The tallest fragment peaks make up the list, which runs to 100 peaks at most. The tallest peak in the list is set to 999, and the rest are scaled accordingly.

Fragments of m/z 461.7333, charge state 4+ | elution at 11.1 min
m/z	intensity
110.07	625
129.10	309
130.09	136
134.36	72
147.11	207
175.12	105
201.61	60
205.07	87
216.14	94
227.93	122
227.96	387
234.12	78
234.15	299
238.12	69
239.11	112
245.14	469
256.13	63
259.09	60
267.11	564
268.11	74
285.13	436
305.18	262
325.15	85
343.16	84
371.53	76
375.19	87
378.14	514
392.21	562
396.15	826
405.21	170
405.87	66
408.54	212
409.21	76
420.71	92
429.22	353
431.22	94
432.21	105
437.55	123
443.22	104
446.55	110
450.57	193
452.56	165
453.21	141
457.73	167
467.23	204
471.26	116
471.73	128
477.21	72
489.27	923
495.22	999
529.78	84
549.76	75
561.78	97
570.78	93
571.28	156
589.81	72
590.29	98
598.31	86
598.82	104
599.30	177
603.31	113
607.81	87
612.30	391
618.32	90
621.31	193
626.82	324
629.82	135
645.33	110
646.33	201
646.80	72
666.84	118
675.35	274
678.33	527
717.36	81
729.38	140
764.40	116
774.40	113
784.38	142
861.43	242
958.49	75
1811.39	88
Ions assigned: 110.07 is imm(H), 129.10 is y1-H2O+, 130.09 is y1-NH3+, 147.11 is y1+, 216.14 is y2-H2O+, 234.15 is y2+, 238.12 is internal PSA-H2O, 239.11 is a2+, 245.14 is y5++, 256.13 is internal PSA, 259.09 is internal EE, 267.11 is b2+, 305.18 is y3+, 325.15 is b6++, 343.16 is internal PSAS, 375.19 is y4-NH3+, 378.14 is b3-H2O+, 392.21 is y4+, 396.15 is b3+, 443.22 is y9-NH3++, 450.57 is y13+++, 452.56 is b12+++, 467.23 is a4+, 471.26 is y5-H2O+, 471.73 is b8++, 477.21 is b4-H2O+, 489.27 is y5+, 495.22 is b4+, 529.78 is y10++, 561.78 is b10-H2O++, 570.78 is b10++, 598.31 is y11++, 598.82 is y11++ 13C, 603.31 is y6+, 612.30 is b11-H2O++, 621.31 is b11++, 626.82 is y12++, 666.84 is y13-NH3++, 675.35 is y13++, 678.33 is b12++
Top hit: HEEVPGHRPTTNPSASK, almost certain
Modifications: none | Monoisotopic mass: 1842.8973 Da | Precursor mass error: +3.7 ppm | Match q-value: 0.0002 | Protein match: Cysteine and glycine-rich protein 1 (Csrp1, G5B399) | Order not shown by the fragments: H1-E2, P9-T10

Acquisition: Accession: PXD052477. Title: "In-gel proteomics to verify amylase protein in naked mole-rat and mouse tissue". The study covers Mus musculus and Heterocephalus glaber. The sample: extract: in-gel tryptic digest. Peptides were generated by digestion with trypsin. Recorded with HCD fragmentation (instrument: Orbitrap Exploris 480).